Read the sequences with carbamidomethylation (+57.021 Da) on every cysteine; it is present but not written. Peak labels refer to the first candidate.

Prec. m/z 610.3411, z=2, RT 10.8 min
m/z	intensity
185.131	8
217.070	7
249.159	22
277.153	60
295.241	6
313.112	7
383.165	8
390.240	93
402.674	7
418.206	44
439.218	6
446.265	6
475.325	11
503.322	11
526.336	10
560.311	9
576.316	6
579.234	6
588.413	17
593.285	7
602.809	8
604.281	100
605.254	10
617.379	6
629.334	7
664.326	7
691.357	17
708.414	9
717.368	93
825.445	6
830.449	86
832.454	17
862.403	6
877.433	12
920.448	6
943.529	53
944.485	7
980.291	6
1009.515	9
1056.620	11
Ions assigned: none
Rank 1: no confident match
Neutral mass: 1218.668 Da

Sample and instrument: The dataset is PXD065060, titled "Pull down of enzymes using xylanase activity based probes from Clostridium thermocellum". Sample organism: Acetivibrio thermocellus DSM 2360. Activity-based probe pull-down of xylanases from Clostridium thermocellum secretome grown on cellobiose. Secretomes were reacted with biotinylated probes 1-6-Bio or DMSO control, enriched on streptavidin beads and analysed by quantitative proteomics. The sample: strain: DSM 2360; material: secretome; medium: MTC medium with cellobiose. Proteins were cut into peptides with trypsin. Data acquired on timsTOF HT.